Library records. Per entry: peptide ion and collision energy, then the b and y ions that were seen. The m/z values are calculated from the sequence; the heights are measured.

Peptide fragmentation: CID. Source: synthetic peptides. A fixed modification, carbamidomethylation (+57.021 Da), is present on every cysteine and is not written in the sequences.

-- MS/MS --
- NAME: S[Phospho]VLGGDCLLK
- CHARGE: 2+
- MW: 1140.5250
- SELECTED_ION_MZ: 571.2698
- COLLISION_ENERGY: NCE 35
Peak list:
- 260.1969; 0.04 [y2]
- 267.0740; 0.11 [b2]
- 353.1836; 0.02 [y6++]
- 373.2809; 0.03 [y3]
- 380.1581; 0.46 [b3]
- 437.1796; 0.08 [b4]
- 438.2364; 0.29 [y8++]
- 487.7706; 0.02 [y9++]
- 533.3116; 0.09 [y4]
- 609.2280; 0.03 [b6]
- 648.3385; 0.06 [y5]
- 705.3600; 0.23 [y6]
- 762.3815; 1.00 [y7]
- 769.2586; 0.02 [b7]
- 875.4655; 0.34 [y8]
- 882.3427; 0.02 [b8]
- 995.4268; 0.07 [b9]

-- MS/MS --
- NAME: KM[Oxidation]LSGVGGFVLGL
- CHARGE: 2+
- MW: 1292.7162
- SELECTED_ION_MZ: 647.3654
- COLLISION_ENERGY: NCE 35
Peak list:
- 189.1234; 0.03 [y2]
- 276.1376; 0.03 [b2]
- 302.2074; 0.24 [y3]
- 316.6754; 0.01 [b6++]
- 373.6969; 0.02 [b8++]
- 389.2217; 0.07 [b3]
- 401.2758; 0.09 [y4]
- 447.2311; 0.06 [b9++]
- 476.2537; 0.09 [b4]
- 496.7653; 0.44 [b10++]
- 533.2752; 0.08 [b5]
- 548.3442; 0.10 [y5]
- 553.3074; 0.79 [b11++]
- 581.8181; 0.38 [b12++]
- 605.3657; 0.09 [y6]
- 632.3436; 0.58 [b6]
- 662.3872; 0.16 [y7]
- 689.3651; 0.12 [b7]
- 746.3865; 0.10 [b8]
- 761.4556; 0.05 [y8]
- 818.4771; 0.18 [y9]
- 893.4550; 0.29 [b9]
- 905.5091; 0.26 [y10]
- 992.5234; 1.00 [b10]
- 1018.5931; 0.05 [y11]
- 1105.6074; 0.26 [b11]
- 1162.6289; 0.04 [b12]

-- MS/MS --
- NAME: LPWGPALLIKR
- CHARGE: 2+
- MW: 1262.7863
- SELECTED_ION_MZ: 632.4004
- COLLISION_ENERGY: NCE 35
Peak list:
- 211.1441; 0.03 [b2]
- 303.2139; 0.02 [y2]
- 397.2234; 0.06 [b3]
- 405.7816; 0.12 [y7++]
- 416.2980; 0.03 [y3]
- 434.2924; 0.04 [y8++]
- 454.2449; 0.10 [b4]
- 527.3320; 0.46 [y9++]
- 529.3820; 0.08 [y4]
- 575.8584; 1.00 [y10++]
- 622.3348; 0.04 [b6]
- 642.4661; 0.02 [y5]
- 713.5032; 0.01 [y6]
- 735.4188; 0.02 [b7]
- 810.5560; 0.26 [y7]
- 848.5029; 0.03 [b8]
- 867.5775; 0.37 [y8]
- 961.5870; 0.02 [b9]
- 1053.6567; 0.22 [y9]
- 1089.6819; 0.04 [b10]
- 1150.7095; 0.01 [y10]